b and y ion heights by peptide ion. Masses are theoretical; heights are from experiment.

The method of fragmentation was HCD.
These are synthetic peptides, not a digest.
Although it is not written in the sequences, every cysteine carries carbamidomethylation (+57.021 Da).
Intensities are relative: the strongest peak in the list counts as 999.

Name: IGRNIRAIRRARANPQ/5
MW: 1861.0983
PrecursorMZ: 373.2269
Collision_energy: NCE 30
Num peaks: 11
147.076 939 y(1)
221.132 396 b(4)(2+)
244.129 999 y(2)
327.214 262 b(3)
350.893 224 b(9)(3+)
355.725 392 b(6)(2+)
391.243 694 b(7)(2+)
402.927 314 b(10)(3+)
426.606 195 b(11)(3+)
441.257 320 b(4)
478.639 407 b(12)(3+)

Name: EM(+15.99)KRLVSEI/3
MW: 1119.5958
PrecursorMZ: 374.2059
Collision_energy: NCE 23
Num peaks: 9
132.102 899 y(1)
277.085 51 b(2)
387.221 104 b(6)(2+)
430.737 224 b(7)(2+)
495.258 999 b(8)(2+)
561.281 20 b(4)
674.365 47 b(5)
773.434 83 b(6)
860.466 24 b(7)

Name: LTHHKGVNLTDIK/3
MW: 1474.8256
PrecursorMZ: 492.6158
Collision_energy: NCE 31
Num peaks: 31
147.113 489 y(1)
215.139 95 b(2)
260.197 999 y(2)
309.180 19 b(5)(2+)
352.198 91 b(3)
352.203 91 y(6)(2+)
375.224 52 y(3)
387.224 44 b(7)(2+)
430.248 40 y(8)(2+)
444.246 80 b(8)(2+)
476.271 114 y(4)
489.257 45 b(4)
494.295 26 y(9)(2+)
500.788 125 b(9)(2+)
551.312 39 b(10)(2+)
562.825 295 y(10)(2+)
589.356 80 y(5)
608.825 441 b(11)(2+)
617.352 42 b(5)
631.354 214 y(11)(2+)
665.367 25 b(12)(2+)
674.373 30 b(6)
681.878 85 y(12)(2+)
703.398 98 y(6)
773.442 64 b(7)
802.467 19 y(7)
859.488 129 y(8)
887.485 34 b(8)
987.583 103 y(9)
1124.642 40 y(10)
1216.643 24 b(11)

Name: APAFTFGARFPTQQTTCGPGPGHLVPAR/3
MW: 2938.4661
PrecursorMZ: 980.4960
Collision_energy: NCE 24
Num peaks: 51
169.097 114 b(2)
175.119 88 y(1)
240.134 84 b(3)
343.209 999 y(3)
346.714 53 y(6)(2+)
387.203 104 b(4)
423.751 107 y(8)(2+)
442.277 211 y(4)
488.250 56 b(5)
500.788 302 y(10)(2+)
529.299 236 y(11)(2+)
555.361 104 y(5)
609.314 152 y(12)(2+)
635.319 42 b(6)
659.838 101 y(13)(2+)
692.420 32 y(6)
696.857 40 b(13)(2+)
710.362 92 y(14)(2+)
760.886 98 b(14)(2+)
763.377 60 b(8)
774.391 45 y(15)(2+)
811.410 96 b(15)(2+)
846.494 109 y(8)
861.934 66 b(16)(2+)
903.516 39 y(9)
919.478 100 b(9)
937.471 228 y(18)(2+)
941.949 45 b(17)(2+)
970.460 92 b(18)(2+)
1000.569 191 y(10)
1011.005 101 y(19)(2+)
1047.497 71 b(20)(2+)
1057.590 199 y(11)
1066.547 78 b(10)
1089.055 40 y(20)(2+)
1124.574 71 y(21)(2+)
1153.085 245 y(22)(2+)
1193.063 67 b(23)(2+)
1217.621 144 y(12)
1226.619 219 y(23)(2+)
1249.605 166 b(24)(2+)
1264.647 45 b(12)
1277.143 242 y(24)(2+)
1299.140 554 b(25)(2+)
1318.668 113 y(13)
1350.677 73 y(25)(2+)
1383.184 35 b(27)(2+)
1386.195 152 y(26)(2+)
1392.706 55 b(13)
1419.716 62 y(14)
1621.812 39 b(15)

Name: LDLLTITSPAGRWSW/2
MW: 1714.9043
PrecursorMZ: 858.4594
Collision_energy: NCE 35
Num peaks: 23
205.097 56 y(1)
229.118 640 b(2)
292.129 62 y(2)
342.202 743 b(3)
430.214 28 y(7)(2+)
455.286 61 b(4)
478.208 20 y(3)
556.334 90 b(5)
631.320 5 y(11)(2+)
634.310 29 y(4)
669.418 10 b(6)
691.331 86 y(5)
762.368 57 y(6)
859.421 776 y(7)
946.453 538 y(8)
1047.501 999 y(9)
1160.585 396 y(10)
1238.710 26 b(12)
1261.632 520 y(11)
1374.716 87 y(12)
1424.790 4 b(13)
1487.801 14 y(13)
1602.828 8 y(14)

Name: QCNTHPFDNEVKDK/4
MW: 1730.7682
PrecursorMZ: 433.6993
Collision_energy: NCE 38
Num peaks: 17
147.113 518 y(1)
245.155 130 y(4)(2+)
262.140 999 y(2)
289.096 27 b(2)
364.517 92 y(9)(3+)
366.698 84 y(6)(2+)
390.235 765 y(3)
424.211 72 y(7)(2+)
489.303 458 y(4)
497.746 81 y(8)(2+)
546.272 295 y(9)(2+)
614.801 26 y(10)(2+)
618.346 137 y(5)
732.389 134 y(6)
847.416 281 y(7)
994.484 203 y(8)
1091.537 76 y(9)

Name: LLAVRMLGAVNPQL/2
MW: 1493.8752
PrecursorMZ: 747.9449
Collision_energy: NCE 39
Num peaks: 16
132.102 144 y(1)
227.175 241 b(2)
260.160 224 y(2)
298.213 190 b(3)
357.213 887 y(3)
397.281 31 b(4)
471.256 40 y(4)
553.382 223 b(5)
618.368 51 b(12)(2+)
684.423 93 b(6)
797.507 119 b(7)
854.528 177 b(8)
925.565 607 b(9)
1024.634 363 b(10)
1138.677 999 b(11)
1268.714 42 y(12)

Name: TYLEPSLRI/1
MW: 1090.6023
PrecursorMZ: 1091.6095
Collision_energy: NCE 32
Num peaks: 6
265.118 191 b(2)
288.203 62 y(2)
378.202 105 b(3)
507.245 74 b(4)
585.372 999 y(5)
960.515 118 b(8)

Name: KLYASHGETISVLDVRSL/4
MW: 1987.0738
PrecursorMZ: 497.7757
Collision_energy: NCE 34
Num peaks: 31
110.071 70 immonium H
132.102 86 y(1)
219.134 28 y(2)
237.655 8 y(4)(2+)
242.186 41 b(2)
295.169 17 y(5)(2+)
350.692 10 b(6)(2+)
351.711 88 y(6)(2+)
375.235 129 y(3)
379.203 15 b(7)(2+)
396.540 18 b(11)(3+)
405.250 16 b(3)
443.725 125 b(8)(2+)
467.258 11 b(13)(3+)
474.303 748 y(4)
494.248 369 b(9)(2+)
550.790 133 b(10)(2+)
589.330 999 y(5)
594.306 292 b(11)(2+)
643.841 38 b(12)(2+)
644.859 9 y(12)(2+)
700.378 22 b(6)
700.383 22 b(13)(2+)
702.414 296 y(6)
757.399 5 b(7)
801.483 21 y(7)
886.442 24 b(8)
888.515 12 y(8)
987.489 26 b(9)
1100.573 9 b(10)
1187.605 7 b(11)

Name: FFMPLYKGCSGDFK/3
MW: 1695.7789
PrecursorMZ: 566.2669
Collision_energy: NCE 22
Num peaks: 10
147.113 21 y(1)
294.181 108 y(2)
295.144 435 b(2)
426.185 58 b(3)
587.782 26 y(10)(2+)
636.308 999 y(11)(2+)
701.828 713 y(12)(2+)
770.314 21 y(7)
775.363 119 y(13)(2+)
898.409 29 y(8)

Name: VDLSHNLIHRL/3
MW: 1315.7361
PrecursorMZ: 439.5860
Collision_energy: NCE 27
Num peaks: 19
132.102 57 y(1)
213.135 19 y(3)(2+)
215.103 142 b(2)
288.203 45 y(2)
333.664 12 b(6)(2+)
383.240 12 y(6)(2+)
390.206 7 b(7)(2+)
425.262 176 y(3)
451.770 194 y(7)(2+)
495.286 307 y(8)(2+)
538.346 106 y(4)
551.828 440 y(9)(2+)
609.341 999 y(10)(2+)
651.430 76 y(5)
666.321 26 b(6)
765.473 139 y(6)
779.405 38 b(7)
902.532 25 y(7)
989.564 24 y(8)